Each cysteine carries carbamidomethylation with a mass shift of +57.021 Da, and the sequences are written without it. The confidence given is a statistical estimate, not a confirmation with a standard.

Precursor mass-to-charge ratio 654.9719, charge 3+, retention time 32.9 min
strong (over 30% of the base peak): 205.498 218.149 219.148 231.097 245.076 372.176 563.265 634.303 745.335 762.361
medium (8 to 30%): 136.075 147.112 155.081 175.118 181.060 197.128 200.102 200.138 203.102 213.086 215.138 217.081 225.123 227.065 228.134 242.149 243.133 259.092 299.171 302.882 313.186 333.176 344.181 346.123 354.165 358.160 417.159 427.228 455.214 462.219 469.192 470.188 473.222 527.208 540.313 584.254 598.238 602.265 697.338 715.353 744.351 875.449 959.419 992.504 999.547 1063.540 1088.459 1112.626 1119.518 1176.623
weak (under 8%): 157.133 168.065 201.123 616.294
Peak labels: 147.11 = y(1) +K, 218.15 = y(2) +A, 333.18 = y(3) +D, 462.22 = y(4) +E, 563.27 = y(5) +T, 634.30 = y(6) +A, 762.36 = y(7) +Q, 875.45 = y(8) +L, 1119.52 = y(10) +DE, 231.10 = b(2) +TQ[+0.9840], 344.18 = b(3) +L, 473.22 = b(4) +E, 602.27 = b(5) +E, 715.35 = b(6) +L, 959.42 = b(8) +ED, 1088.46 = b(9) +E, 200.14 = y(2)-H2O, 201.12 = y(2)-NH3, 616.29 = y(6)-H2O, 744.35 = y(7)-H2O, 745.34 = y(7)-NH3, 213.09 = b(2)-H2O, 455.21 = b(4)-H2O, 584.25 = b(5)-H2O, 697.34 = b(6)-H2O, 203.10 = a(2), 200.10 = int QA, 215.14 = int Q[+0.9840]L-CO, 217.08 = int ED-CO, 227.07 = int ED-H2O, 242.15 = int LQ, 243.13 = int Q[+0.9840]L, 245.08 = int ED, 259.09 = int EE, 313.19 = int LQA, 346.12 = int TED, 354.17 = int Q[+0.9840]LE-H2O, 358.16 = int LED, 372.18 = int Q[+0.9840]LE, 417.16 = int ATED
Call: TQ[+0.9840]LEELEDELQATEDAK
Chance of being right: 0.98
Also possible: -
Modifications: deamidation on Q2 | Formula: C81H131N19O37 | Calculated monoisotopic mass: 1961.8953 Da | Error: -0.7 ppm | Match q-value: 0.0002

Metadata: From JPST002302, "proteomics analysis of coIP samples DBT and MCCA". The sample material stems from Mus musculus. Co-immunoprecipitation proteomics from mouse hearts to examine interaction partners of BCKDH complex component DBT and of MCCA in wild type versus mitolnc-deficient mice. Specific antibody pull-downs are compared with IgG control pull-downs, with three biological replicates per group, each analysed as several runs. enzyme=trypsin. The measurements used Q Exactive as the mass spectrometer and HCD for fragmentation.